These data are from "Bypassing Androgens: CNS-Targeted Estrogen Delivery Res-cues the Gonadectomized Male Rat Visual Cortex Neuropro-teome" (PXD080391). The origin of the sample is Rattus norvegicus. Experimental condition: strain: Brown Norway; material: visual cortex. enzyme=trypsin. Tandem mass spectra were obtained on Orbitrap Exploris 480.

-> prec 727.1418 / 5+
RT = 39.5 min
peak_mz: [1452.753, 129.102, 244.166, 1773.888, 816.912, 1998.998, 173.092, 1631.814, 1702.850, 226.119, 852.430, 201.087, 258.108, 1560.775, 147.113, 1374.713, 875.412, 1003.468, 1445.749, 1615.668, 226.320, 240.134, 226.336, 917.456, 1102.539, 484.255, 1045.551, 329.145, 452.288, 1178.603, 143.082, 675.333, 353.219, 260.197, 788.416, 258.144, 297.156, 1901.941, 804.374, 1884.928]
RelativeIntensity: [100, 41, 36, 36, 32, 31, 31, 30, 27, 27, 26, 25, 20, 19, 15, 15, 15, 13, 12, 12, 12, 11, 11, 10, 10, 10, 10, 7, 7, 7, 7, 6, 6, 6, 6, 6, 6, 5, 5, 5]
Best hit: AEGAGTEEEGTQKESEPQAAADATEVKESAEEKPK
Certainty: fairly confident
Monoisotopic mass: 3630.6657 Da; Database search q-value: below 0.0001; Source protein: Brain acid soluble protein 1 (Basp1, Q05175); Location: 26-60; Precursor neutral mass: 3630.673 Da; Residues whose order the peaks leave open: A1-E2, G5-E16, T24-V26, S29-K33
Assigned peaks: y1-H2O 129.102, AA internal 143.082, y1 147.113, a2 173.092, b2 201.087, PQ internal 226.119, KE-H2O internal 240.134, y2 244.166, b3 258.108, KE internal 258.144, PQA internal 297.156, b4 329.145, y7 788.416, y8 917.456, y9 1045.551, y12 1374.713, y13 1445.749, y14 1560.775, b16-H2O 1615.668, y15 1631.814, y16 1702.850, y17 1773.888, y18-NH3 1884.928, y18 1901.941, y19 1998.998